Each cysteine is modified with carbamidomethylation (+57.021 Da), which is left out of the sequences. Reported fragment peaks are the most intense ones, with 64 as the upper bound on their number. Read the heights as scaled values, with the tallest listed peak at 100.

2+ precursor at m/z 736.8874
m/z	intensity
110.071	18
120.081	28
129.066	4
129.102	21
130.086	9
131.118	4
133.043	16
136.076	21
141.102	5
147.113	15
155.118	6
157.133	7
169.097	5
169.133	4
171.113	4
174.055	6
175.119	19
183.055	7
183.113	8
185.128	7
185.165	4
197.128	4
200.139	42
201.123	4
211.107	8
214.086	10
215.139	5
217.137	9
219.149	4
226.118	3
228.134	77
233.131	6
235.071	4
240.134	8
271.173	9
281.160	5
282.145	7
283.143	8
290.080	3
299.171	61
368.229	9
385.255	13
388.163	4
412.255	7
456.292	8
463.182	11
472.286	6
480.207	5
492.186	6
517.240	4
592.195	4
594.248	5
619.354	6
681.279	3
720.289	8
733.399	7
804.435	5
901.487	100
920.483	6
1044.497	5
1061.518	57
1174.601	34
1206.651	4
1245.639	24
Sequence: NLALCPANYAPLR
Assignment confidence: confident
Molecular formula: C65H105N19O18S | Monoisotopic mass: 1471.7606 Da | Precursor mass error: -0.2 ppm | Backbone bonds with an ion: 10 of 12 | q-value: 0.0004 | Precursor neutral mass: 1471.760 Da | Residues the ladder does not order: N1-L2, P11-L12
Interpreted peaks: y8 = 901.487; b2 = 228.134; b3 = 299.171; y9 = 1061.518; a2 = 200.139; y10 = 1174.601; y11 = 1245.639; immonium Y = 136.076; y1 = 175.119; immonium C(cam) = 133.043; y3 = 385.255; a3 = 271.173; y3-NH3 = 368.229; y4 = 456.292; b2-NH3 = 211.107; y6 = 733.399; int(LA) = 185.128; b4 = 412.255; b3-NH3 = 282.145; int(LA-CO) = 157.133; y5 = 619.354; y9-NH3 = 1044.497; y7 = 804.435; int(PA-CO) = 141.102; int(PA) = 169.097; b3-H2O = 281.160; int(PANYA) = 517.240

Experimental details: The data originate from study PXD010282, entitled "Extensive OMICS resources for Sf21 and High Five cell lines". Species in the dataset: Spodoptera frugiperda and Trichoplusia ni. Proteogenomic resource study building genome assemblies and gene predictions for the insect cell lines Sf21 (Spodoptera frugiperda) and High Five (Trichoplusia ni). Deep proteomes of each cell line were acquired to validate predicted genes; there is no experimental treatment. Sample details: strain: Sf21; material: cells; extract: tryptic peptides, high pH reversed-phase prefractionated; method: MaxQuant Andromeda peak list, HCD FTMS. Enzyme used for proteolysis: trypsin. Peaks come from MaxQuant's processed lists, in which most multiply charged fragments are given as 1+.